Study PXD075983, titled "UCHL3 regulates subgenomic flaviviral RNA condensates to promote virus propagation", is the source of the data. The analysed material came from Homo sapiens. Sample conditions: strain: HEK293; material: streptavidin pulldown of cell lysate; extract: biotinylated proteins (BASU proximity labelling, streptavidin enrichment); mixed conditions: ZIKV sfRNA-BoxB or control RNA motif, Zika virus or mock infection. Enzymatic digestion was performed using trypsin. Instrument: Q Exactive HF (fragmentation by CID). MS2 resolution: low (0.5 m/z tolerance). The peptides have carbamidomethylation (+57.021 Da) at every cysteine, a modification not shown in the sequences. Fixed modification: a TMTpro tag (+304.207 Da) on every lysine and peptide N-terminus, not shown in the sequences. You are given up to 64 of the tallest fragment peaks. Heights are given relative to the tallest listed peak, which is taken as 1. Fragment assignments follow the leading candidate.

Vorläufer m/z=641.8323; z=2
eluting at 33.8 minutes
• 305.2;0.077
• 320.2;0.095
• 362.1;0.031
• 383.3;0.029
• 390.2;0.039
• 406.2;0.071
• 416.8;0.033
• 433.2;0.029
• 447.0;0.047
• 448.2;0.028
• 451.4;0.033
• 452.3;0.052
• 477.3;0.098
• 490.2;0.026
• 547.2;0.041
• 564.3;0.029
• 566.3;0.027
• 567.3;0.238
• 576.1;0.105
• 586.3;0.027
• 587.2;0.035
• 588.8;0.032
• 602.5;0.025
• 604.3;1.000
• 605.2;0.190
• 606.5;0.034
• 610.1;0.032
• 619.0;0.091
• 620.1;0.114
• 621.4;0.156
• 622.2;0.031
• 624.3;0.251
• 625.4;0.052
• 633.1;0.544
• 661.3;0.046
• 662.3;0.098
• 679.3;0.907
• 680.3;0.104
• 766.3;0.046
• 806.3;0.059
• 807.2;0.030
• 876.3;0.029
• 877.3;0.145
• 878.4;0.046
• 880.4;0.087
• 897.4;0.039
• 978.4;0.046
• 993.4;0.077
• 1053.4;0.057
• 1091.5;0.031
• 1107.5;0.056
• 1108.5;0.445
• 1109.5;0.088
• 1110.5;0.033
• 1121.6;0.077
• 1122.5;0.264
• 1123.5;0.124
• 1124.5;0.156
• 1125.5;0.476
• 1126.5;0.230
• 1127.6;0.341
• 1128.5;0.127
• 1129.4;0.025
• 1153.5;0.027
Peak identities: y5 at 604.3 | y7 at 806.3 | y8 at 877.3 | b1 at 406.2 | b2 at 477.3 | b3 at 564.3 | b4 at 679.3 | b5 at 766.3 | b6 at 880.4 | b7 at 993.4 | b8 at 1108.5 | y5-H2O at 586.3 | y5-NH3 at 587.2 | b4-H2O at 661.3 | b8-NH3 at 1091.5 | prec-H2O^2+ at 633.1 | y5 isotope at 605.2 | b4 isotope at 680.3 | y7 isotope at 807.2 | y8 isotope at 878.4 | b8 isotope at 1109.5
Peptide matches:
1) TASDSNLDR, confident
PTMs: only the fixed ones
Chemical formula: C45[13C]7H88N14[15N]2O21
Monoisotopic mass: 1281.6485 Da
Bonds covered: 8 of 8
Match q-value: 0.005
Taxon: Homo sapiens